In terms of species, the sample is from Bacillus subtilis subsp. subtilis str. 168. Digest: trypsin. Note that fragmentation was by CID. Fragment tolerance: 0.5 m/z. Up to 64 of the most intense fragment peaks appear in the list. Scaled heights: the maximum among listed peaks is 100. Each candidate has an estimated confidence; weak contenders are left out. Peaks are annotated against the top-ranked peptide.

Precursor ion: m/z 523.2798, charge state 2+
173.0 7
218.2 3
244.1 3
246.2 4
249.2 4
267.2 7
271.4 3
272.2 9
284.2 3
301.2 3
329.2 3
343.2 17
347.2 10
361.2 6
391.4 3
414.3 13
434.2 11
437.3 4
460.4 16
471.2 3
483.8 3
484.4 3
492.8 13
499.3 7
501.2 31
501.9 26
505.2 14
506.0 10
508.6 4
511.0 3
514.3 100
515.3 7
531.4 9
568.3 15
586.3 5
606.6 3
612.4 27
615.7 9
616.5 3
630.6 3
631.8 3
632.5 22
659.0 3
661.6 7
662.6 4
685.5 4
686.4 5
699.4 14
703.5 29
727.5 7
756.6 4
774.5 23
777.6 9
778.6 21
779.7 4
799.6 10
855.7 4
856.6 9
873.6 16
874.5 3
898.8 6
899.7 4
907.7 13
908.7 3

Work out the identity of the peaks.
{"y2": 218.2, "y3": 347.2, "y4": 460.4, "y5": 531.4, "y6": 632.5, "y7": 703.5, "y8": 774.5, "y9": 873.6, "y9²⁺": 437.3, "b2": 272.2, "b3": 343.2, "b4": 414.3, "b6": 586.3, "b7": 699.4, "y3-H2O": 329.2, "y7-H2O": 685.5, "y7-NH3": 686.4, "y8-H2O": 756.6, "y9-NH3": 856.6, "b6-H2O": 568.3, "a2": 244.1, "prec-H2O²⁺": 514.3, "y9 M+1": 874.5}

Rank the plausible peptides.
[Carbamyl]-EVAATAIEAK 0.90

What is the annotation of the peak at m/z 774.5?
Assignment for m/z 774.5: y8, i.e. the last 8 residues (AATAIEAK), charge 1+.